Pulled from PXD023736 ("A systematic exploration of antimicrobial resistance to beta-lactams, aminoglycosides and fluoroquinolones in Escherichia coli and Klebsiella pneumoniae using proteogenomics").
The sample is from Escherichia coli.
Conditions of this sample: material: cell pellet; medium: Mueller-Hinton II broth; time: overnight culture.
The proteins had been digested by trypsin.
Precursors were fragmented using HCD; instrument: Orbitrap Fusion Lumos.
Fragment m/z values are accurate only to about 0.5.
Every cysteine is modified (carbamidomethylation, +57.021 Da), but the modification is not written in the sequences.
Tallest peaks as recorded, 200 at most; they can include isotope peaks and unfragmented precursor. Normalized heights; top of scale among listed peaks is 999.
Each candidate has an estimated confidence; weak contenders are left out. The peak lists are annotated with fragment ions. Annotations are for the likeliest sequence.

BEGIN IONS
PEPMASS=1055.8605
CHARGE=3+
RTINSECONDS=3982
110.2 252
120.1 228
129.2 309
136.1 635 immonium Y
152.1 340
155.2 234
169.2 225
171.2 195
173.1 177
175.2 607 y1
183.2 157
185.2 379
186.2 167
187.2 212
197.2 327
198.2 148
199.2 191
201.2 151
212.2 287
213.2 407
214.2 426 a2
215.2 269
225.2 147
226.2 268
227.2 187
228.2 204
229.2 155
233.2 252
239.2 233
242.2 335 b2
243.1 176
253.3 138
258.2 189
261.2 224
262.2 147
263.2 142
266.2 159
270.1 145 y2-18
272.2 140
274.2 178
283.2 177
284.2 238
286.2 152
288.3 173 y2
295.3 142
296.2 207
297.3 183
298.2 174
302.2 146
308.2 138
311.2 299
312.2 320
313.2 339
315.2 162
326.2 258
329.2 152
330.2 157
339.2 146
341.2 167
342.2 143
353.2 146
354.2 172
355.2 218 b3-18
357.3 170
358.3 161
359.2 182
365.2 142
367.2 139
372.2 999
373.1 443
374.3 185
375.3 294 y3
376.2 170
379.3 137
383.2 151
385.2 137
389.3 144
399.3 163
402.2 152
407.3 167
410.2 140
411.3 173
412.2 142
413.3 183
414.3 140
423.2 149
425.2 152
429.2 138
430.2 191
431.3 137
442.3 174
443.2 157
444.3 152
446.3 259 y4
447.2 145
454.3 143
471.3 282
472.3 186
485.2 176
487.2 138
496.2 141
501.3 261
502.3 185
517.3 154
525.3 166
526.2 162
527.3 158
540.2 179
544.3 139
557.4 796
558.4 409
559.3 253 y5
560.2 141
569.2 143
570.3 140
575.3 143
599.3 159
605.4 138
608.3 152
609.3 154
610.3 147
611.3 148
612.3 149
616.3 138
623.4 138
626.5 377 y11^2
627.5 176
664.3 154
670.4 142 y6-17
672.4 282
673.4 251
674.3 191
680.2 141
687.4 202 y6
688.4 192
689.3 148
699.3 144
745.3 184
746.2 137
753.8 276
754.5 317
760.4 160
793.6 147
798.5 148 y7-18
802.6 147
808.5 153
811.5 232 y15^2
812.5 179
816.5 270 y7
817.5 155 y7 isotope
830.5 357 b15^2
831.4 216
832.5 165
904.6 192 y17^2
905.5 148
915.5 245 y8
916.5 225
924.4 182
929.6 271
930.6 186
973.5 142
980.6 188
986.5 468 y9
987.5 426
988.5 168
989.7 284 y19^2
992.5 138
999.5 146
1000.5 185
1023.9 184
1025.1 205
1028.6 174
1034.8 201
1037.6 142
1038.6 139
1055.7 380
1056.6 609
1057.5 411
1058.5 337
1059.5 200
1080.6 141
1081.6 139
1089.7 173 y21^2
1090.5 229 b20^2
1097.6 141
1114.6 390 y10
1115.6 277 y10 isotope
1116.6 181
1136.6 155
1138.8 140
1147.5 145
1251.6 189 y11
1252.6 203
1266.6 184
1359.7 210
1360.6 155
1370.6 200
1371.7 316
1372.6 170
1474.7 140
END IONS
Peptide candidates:
* QIMVYTHDSIGLGEDGPTHQAVEQLASLR (99%)
Modifications: none | Molecular formula: C136H217N39O46S | Precursor mass error: +1.1 ppm | Matched intensity: 18% | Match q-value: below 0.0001 | Order not shown by the fragments: Q1-I2, M3-D8, S9-I10, G11-L12, G13-E14, G16-T18